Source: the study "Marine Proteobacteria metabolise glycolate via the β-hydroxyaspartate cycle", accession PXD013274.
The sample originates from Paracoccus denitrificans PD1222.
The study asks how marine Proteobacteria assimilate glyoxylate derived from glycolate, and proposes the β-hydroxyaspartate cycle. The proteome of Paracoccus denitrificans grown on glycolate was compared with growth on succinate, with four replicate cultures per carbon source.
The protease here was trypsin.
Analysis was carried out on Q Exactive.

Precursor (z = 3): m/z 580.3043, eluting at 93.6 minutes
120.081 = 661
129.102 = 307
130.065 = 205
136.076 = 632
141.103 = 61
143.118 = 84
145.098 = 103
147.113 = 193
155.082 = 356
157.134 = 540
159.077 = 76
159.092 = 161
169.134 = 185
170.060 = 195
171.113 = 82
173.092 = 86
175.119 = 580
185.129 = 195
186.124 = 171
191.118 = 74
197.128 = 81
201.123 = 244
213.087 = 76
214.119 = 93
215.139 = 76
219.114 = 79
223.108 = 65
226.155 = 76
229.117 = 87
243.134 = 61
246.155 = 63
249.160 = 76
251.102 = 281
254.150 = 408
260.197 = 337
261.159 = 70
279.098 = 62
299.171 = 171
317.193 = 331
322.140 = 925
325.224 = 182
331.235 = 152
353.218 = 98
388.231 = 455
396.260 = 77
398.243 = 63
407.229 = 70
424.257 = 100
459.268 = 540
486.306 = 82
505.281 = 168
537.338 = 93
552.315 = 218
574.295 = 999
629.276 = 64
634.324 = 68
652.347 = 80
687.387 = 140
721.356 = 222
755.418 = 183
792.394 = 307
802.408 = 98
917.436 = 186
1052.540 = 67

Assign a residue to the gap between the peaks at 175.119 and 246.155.
Observed difference: 71.036. Matching residue: alanine (A). Residue mass: 71.037.

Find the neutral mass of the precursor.
1737.891 Da = 3 × (m/z − 1.00728).

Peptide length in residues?
Number of residues: 18.

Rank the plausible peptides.
GPVVALDGLDDLDAAAAR
Reliability: confident

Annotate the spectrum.
574.295 is y(6), 175.119 is y(1), 459.268 is y(5), 388.231 is y(4), 254.150 is b(3), 155.082 is b(2), 317.193 is y(3), 917.436 is y(9), 325.224 is a(4), 687.387 is y(7), 424.257 is b(5), 353.218 is b(4), 802.408 is y(8), 537.338 is b(6), 214.119 is int AAA, 396.260 is a(5), 226.155 is a(3), 246.155 is y(2)
Looks chimeric with: AINVLYDGVASEMNLK/3 at m/z 579.63, with 147.113 is y(1), 185.129 is b(2), 260.197 is y(2), 299.171 is b(3), 398.243 is b(4), 505.281 is y(4), 634.324 is y(5), 721.356 is y(6), 792.394 is y(7)